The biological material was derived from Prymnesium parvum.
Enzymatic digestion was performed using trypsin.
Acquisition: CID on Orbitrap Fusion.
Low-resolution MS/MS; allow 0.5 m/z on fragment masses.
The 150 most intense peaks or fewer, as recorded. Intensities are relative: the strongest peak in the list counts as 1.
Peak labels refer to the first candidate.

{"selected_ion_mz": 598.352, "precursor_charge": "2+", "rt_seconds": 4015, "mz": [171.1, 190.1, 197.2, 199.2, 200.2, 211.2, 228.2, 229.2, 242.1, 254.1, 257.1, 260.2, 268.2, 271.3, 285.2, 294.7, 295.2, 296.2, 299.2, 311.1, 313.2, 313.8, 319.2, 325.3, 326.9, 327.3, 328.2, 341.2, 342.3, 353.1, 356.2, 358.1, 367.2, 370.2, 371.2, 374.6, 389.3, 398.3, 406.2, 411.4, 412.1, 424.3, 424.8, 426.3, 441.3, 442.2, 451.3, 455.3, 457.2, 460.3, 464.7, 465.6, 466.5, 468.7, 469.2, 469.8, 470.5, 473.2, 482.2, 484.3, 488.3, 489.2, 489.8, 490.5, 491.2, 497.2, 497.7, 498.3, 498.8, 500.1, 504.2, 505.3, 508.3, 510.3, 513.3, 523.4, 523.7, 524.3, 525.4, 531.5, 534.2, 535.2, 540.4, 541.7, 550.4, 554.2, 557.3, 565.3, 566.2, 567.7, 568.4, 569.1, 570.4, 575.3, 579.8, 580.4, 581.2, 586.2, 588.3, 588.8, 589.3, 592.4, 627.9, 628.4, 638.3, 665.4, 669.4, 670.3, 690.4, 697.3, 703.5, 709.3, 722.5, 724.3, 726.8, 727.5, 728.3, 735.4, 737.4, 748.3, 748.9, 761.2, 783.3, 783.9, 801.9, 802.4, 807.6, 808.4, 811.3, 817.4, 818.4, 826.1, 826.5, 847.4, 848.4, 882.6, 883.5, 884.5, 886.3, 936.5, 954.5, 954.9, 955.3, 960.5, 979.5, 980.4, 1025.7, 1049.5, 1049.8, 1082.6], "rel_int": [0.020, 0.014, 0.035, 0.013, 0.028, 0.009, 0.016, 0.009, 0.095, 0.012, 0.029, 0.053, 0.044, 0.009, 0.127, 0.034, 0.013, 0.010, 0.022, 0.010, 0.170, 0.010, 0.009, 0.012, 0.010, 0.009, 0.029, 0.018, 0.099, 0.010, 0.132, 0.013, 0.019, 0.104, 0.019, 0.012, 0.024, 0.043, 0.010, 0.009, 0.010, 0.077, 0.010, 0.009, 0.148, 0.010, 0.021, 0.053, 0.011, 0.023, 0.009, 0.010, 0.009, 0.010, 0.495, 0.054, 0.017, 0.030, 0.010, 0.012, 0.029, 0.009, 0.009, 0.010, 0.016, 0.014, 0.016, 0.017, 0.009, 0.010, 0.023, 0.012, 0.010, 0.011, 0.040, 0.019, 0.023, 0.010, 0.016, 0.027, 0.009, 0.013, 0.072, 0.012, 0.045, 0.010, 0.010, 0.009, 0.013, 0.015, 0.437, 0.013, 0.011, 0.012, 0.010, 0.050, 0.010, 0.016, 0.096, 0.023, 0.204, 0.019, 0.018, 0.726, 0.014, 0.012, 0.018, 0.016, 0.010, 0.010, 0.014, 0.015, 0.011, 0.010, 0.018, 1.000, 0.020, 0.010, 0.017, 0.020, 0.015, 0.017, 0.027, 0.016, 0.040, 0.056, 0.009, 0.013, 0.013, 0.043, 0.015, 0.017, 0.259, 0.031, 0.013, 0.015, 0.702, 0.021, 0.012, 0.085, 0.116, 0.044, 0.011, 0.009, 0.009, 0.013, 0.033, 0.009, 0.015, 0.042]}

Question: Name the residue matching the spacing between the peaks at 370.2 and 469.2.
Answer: Observed difference: 99.0. Matching residue: valine (V). Residue mass: 99.1.

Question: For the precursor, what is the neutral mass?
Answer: Evaluating 2 × (m/z − 1.00728) gives 1194.689 Da.

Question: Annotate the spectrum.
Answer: 260.2 -> y2+, 389.3 -> y3+, 460.3 -> y4+, 531.5 -> y5+, 628.4 -> y6+, 727.5 -> y7+, 826.5 -> y8+, 883.5 -> y9+, 954.5 -> y10+, 1025.7 -> y11+, 1082.6 -> y12+, 242.1 -> b3+, 313.2 -> b4+, 370.2 -> b5+, 469.2 -> b6+, 568.4 -> b7+, 936.5 -> b11+, 451.3 -> b6-H2O+, 550.4 -> b7-H2O+, 285.2 -> a4+, 342.3 -> a5+, 441.3 -> a6+, 540.4 -> a7+, 589.3 -> prec-H2O++, 371.2 -> b5+ isotope, 728.3 -> y7+ isotope, 884.5 -> y9+ isotope

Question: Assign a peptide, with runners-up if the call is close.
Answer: IGAAGVVPAAELK (prob. 0.99)

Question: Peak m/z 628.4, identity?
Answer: The peak at m/z 628.4 is the ion y6+, which here means the last 6 residues (PAAELK), charge 1+.